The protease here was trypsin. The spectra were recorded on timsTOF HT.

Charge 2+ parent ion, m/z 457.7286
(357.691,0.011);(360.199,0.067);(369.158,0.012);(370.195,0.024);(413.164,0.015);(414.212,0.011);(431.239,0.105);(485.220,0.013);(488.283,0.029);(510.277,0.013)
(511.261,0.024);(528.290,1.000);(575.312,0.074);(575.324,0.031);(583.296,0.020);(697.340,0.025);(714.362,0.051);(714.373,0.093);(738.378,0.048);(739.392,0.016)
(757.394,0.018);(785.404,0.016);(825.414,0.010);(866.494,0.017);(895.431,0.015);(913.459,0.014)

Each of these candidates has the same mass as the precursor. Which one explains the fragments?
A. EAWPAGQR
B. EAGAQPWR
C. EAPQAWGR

Choice A, EAWPAGQR. Number of matched b and y ions: 6 for A, 3 for B and 3 for C.

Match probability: 99%
Identified fragments: y5 = 528.290, y4 = 431.239, y6 = 714.373, y3 = 360.199, y6-NH3 = 697.340, y5-NH3 = 511.261, y7 = 785.404, b3-H2O = 369.158, y4-NH3 = 414.212, y6^2 = 357.691